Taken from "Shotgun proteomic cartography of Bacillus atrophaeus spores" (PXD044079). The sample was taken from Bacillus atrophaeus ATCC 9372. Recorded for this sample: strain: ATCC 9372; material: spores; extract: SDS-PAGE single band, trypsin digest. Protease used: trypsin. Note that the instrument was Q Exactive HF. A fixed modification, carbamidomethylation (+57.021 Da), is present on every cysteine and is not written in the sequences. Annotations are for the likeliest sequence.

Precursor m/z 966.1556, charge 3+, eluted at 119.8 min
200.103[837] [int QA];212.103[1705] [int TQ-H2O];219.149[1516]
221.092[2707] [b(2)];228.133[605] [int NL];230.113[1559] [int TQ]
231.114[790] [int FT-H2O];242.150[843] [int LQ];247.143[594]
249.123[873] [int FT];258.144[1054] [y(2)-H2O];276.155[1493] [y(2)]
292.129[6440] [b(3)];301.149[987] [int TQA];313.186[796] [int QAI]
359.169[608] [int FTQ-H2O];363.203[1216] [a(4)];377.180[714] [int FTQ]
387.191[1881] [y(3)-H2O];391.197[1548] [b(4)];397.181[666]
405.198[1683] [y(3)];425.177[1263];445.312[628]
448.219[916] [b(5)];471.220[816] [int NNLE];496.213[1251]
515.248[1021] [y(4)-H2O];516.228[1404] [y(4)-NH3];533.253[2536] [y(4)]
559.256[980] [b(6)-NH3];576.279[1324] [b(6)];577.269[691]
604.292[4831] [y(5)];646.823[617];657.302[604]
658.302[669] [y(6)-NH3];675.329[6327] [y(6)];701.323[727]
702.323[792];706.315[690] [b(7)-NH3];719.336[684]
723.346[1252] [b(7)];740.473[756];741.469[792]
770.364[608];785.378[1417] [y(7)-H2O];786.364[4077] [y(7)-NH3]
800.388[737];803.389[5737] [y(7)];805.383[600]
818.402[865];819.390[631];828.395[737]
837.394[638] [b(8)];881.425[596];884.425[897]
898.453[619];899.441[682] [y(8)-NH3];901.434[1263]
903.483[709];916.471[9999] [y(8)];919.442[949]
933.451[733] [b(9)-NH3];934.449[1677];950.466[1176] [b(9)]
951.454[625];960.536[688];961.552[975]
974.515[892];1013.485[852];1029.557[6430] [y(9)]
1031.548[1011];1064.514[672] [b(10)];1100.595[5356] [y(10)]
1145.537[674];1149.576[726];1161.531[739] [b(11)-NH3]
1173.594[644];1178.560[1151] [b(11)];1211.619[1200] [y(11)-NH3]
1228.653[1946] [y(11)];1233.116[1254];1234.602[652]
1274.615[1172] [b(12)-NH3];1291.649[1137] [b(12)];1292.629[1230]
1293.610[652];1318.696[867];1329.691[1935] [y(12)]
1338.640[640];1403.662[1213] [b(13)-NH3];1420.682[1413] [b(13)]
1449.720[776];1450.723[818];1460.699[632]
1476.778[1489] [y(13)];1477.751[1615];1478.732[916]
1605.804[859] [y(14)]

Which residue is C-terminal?
K (lysine).

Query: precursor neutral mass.
M = (m/z − 1.00728) × 3 = 2895.445 Da.

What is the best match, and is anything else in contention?
GYAVGQFNLNNLEFTQAILQAAQEEK, 99%

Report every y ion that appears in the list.
y2, y3, y4, y5, y6, y7, y8, y9, y10, y11, y12, y13 and y14.

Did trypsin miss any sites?
None were missed.